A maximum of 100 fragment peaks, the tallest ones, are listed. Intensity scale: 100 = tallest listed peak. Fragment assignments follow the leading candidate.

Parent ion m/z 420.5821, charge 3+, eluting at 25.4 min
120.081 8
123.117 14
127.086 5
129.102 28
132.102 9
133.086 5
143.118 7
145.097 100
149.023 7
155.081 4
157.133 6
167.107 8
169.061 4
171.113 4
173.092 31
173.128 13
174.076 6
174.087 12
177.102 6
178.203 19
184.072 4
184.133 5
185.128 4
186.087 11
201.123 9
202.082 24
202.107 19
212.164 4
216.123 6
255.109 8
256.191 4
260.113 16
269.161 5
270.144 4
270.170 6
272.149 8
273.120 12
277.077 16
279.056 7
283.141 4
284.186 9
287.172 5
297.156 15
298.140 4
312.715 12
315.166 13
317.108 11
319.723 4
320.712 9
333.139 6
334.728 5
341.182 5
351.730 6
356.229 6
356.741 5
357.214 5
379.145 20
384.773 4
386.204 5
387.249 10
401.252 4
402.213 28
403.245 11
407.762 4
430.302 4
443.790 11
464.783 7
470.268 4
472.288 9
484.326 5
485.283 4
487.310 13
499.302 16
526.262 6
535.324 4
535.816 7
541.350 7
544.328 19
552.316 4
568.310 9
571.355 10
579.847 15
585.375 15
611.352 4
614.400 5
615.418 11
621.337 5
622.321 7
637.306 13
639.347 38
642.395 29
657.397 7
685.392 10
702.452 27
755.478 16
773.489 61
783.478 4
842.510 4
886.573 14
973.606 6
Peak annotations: 132.102 [y1 +L] | 430.302 [y4 +KGI] | 615.418 [y6 +KG] | 702.452 [y7 +S] | 351.730 [y7^2+] | 773.489 [y8 +A] | 387.249 [y8^2+] | 886.573 [y9 +I] | 443.790 [y9^2+] | 973.606 [y10 +S] | 487.310 [y10^2+] | 544.328 [y11^2+ +N] | 579.847 [y12^2+ +A] | 173.092 [b2 +TA] | 755.478 [y8-H2O] | 535.324 [y11-H2O^2+] | 535.816 [y11-NH3^2+] | 155.081 [b2-H2O] | 145.097 [a2] | 255.109 [internal-ANS-H2O] | 269.161 [internal-ASK-H2O] | 273.120 [internal-ANS] | 287.172 [internal-ASK] | 297.156 [internal-NSI-H2O] | 315.166 [internal-NSI] | 356.229 [internal-GKGI] | 386.204 [internal-ANSI] | 401.252 [internal-SKGK]
Likeliest peptide: TANSIASKGKGIL
Certainty: confident
Modifications: none; Formula: C54H98N16O18; Precursor error: -0.0 ppm; Share of listed intensity explained: 40%; Backbone bonds with an ion: 9 of 12; Protein's organism: Physcomitrium patens; Measured neutral mass: 1258.724 Da

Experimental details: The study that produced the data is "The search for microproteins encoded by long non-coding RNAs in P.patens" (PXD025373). Organism of origin: Physcomitrium patens. Sample conditions: material: gametophore; extract: endogenous peptides. The workflow contained no protease digestion step. MS2 spectra: HCD, acquired on Q Exactive HF.